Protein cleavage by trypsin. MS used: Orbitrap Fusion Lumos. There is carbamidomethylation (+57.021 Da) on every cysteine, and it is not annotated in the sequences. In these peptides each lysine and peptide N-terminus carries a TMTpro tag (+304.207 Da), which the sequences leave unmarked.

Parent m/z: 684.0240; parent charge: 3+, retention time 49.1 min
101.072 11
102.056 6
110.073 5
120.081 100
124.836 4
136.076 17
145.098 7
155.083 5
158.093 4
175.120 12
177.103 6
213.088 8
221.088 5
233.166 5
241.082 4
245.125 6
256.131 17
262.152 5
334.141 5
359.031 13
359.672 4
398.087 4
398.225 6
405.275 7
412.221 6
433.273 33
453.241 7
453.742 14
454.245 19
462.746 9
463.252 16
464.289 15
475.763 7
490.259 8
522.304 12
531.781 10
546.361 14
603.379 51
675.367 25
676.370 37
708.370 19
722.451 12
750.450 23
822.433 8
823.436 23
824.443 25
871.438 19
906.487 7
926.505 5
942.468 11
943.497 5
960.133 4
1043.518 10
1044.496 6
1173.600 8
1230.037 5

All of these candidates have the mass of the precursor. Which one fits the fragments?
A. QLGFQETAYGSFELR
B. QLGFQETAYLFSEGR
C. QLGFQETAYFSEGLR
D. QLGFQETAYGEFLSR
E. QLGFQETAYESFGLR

D - QLGFQETAYGEFLSR. For the b and y ions, the match counts are 9 for A, 9 for B, 9 for C, 11 for D and 9 for E.

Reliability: 99%
Fragment assignments: 101.07: immonium Q; 102.06: immonium E; 120.08: immonium F; 136.08: immonium Y; 158.09: y1-NH3; 175.12: y1; 245.13: y2-NH3; 262.15: y2; 334.14: GEF internal; 405.28: a1; 433.27: b1; 522.30: y4; 546.36: b2; 603.38: b3; 708.37: y6; 722.45: a4; 750.45: b4; 871.44: y7; 942.47: y8; 1043.52: y9